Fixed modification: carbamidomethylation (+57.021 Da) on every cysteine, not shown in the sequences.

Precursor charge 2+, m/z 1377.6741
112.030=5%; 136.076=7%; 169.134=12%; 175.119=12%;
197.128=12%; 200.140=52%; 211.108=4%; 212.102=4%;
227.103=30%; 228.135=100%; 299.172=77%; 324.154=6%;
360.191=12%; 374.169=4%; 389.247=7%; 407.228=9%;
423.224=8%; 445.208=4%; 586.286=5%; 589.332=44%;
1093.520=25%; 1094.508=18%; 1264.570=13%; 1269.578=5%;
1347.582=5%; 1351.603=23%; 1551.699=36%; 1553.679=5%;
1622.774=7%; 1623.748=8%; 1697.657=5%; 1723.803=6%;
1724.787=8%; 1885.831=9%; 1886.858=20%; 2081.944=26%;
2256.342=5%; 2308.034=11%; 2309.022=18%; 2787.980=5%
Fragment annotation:
Imm-Y	136.08
internal-PV-CO	169.13
y1	175.12
internal-PV	197.13
a2	200.14
b2-NH3	211.11
internal-NP	212.10
internal-PE	227.10
b2	228.14
b3	299.17
internal-PEP	324.15
internal-PVY	360.19
internal-FPE	374.17
y3	389.25
internal-PEPV	423.22
internal-AFPE	445.21
internal-PEPVY	586.29
y5	589.33
y9	1093.52
y11	1264.57
y12	1351.60
y14	1551.70
y15	1622.77
y16	1723.80
y17	1886.86
Proposed peptide: NIAFPEPVYTASLSGNPEYDAETIR
Assignment confidence: 99%
Modified residues: none; Molecular formula: C123H184N30O42; Intensity explained: 79%; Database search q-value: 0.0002; Source protein: Protease 2 (ptrB, S5ZKZ4); Location: 390-414; Order not shown by the fragments: N1-I2, F4-V8, S12-L13, G15-N16, P17-D20, A21-E22, T23-I24

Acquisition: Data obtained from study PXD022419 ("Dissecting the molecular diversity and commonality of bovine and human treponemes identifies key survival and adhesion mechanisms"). Sample details: organism: Treponema pedis; material: cell pellet. Protein cleavage by trypsin. Spectra from Q Exactive.